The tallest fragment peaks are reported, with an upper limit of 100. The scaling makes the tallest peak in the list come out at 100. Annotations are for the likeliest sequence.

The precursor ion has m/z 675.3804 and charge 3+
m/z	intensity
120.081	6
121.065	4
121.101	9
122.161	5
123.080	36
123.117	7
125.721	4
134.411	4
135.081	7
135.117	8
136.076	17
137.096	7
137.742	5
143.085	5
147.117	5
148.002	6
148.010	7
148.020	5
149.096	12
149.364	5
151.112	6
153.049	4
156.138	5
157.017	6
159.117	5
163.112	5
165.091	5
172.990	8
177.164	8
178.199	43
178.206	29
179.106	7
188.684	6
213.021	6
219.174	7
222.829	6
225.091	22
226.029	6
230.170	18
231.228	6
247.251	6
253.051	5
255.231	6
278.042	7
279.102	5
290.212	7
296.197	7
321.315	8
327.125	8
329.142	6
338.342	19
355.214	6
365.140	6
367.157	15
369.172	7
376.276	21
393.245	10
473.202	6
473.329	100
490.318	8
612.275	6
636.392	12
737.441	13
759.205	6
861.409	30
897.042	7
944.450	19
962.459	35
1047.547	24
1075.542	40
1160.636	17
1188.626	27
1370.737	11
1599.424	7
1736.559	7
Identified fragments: imm. F 120.081; imm. Y 136.076; tag ion 230.170; y1 376.276; y2 473.329; y3 636.392; y4 737.441; b7 861.409; b8-H2O 944.450; b8 962.459; a9 1047.547; b9 1075.542; a10 1160.636; b10 1188.626; b12-H2O 1370.737
Rank 1: FVVRDEDTIIVTYPK[TMT6plex] - 99%
PTMs: a TMT 6/10/11-plex tag on K15 | Formula: C91[13C]4H151N20[15N]O27 | Calculated monoisotopic mass: 2023.1193 Da | Error: +0.0 ppm | Bond coverage: 8 of 14 | Observed mass: 2023.119 Da | Residues the ladder does not order: F1-D7

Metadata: Sampled organism(s): Mus musculus. Experimental condition: run type: fraction series; material: liver; genotype: Hlcs floxed; time: 24 h fasted; tmt mix: eGFP-injected control and iCre-injected Hlcs liver knockout; fraction: 1. The digestion used trypsin. Instrument: Orbitrap Fusion Lumos; fragmentation: HCD.